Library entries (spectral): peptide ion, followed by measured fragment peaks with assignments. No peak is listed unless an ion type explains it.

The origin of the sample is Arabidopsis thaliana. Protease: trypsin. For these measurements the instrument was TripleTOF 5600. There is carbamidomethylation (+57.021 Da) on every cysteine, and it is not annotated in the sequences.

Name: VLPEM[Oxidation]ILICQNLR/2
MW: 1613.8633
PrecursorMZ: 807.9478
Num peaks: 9
487.219 35 internal-LPEM[Oxidation]
530.304 20 y4
690.333 100 y5
701.866 77 y11 2+
803.419 81 y6
916.500 71 y7
1029.586 60 y8
1241.669 11 y10-CH4SO
1402.729 28 y11
Reliability: 0.99

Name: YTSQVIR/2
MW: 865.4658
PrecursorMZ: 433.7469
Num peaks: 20
136.078 19 imm Y
175.122 2 y1
216.101 2 internal-SQ
237.126 18 a2
247.111 4 b2-H2O
265.121 17 b2
271.176 1 y2-NH3
288.206 4 y2
301.688 1 y5 2+
370.247 2 y3-NH3
387.276 7 y3
424.741 7 precursor-H2O 2+
480.212 1 b4
498.306 3 y4-NH3
515.334 10 y4
584.354 6 y5-H2O
585.337 1 y5-NH3
602.366 100 y5
685.407 4 y6-H2O
703.411 42 y6
Reliability: 0.99

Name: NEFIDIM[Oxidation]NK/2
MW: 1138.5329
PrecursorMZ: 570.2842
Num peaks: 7
244.095 89 b2
391.168 86 b3
408.193 45 y3
636.309 78 y5
685.391 33 y6-CH4SO
749.392 83 y6
896.469 100 y7
Reliability: 0.98

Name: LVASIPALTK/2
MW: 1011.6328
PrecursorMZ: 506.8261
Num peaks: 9
185.164 23 a2
213.159 12 b2
361.249 4 y3
529.337 46 y5
642.419 8 y6
729.456 20 y7
782.468 5 y8-H2O
800.491 100 y8
899.554 18 y9
Reliability: 0.99